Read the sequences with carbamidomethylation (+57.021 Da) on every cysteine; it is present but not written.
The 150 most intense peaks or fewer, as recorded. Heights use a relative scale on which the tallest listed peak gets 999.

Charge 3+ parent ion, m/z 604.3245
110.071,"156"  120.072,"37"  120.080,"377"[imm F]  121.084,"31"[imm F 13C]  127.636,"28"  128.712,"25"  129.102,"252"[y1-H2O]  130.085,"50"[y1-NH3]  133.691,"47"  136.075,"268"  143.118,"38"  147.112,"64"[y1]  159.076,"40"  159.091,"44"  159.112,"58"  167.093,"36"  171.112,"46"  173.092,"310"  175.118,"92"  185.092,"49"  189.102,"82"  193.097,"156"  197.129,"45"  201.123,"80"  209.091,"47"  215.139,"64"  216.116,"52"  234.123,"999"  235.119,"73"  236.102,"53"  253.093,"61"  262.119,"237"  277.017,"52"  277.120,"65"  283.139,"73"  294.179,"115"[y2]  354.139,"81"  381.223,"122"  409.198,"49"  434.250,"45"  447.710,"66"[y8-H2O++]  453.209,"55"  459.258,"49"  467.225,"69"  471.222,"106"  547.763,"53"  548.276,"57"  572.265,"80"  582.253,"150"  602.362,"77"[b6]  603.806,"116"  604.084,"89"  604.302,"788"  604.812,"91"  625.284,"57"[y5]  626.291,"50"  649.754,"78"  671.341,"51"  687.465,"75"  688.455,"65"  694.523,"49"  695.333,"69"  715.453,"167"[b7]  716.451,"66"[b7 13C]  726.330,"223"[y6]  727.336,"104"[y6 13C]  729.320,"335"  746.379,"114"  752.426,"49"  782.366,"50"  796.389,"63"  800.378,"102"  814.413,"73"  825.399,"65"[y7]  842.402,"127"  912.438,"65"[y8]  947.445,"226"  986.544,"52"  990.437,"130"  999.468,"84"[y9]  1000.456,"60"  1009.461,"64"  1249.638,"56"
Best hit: KIFVGGLPSSVTESDFK (very high)
Chemical formula: C83H131N19O26 | Theoretical neutral mass: 1809.9513 Da | Share of listed intensity explained: 20%

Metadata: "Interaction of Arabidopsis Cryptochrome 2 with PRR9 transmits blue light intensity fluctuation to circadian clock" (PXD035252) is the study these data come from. Sample source (organism): Arabidopsis thaliana. Conditions of this sample: genotype: PRR9:PRR9-GFP transgenic; material: seedlings; treatment: blue light 40 µmol m-2 s-1; time: 5 h blue light from ZT0 (ZT5); medium: MS medium with 3% sucrose; extract: GFP-Trap immunoprecipitation of PRR9-GFP, on-bead trypsin digest. Cleaved with trypsin. Peptides were fragmented with HCD and the spectra were recorded on Orbitrap Fusion Lumos.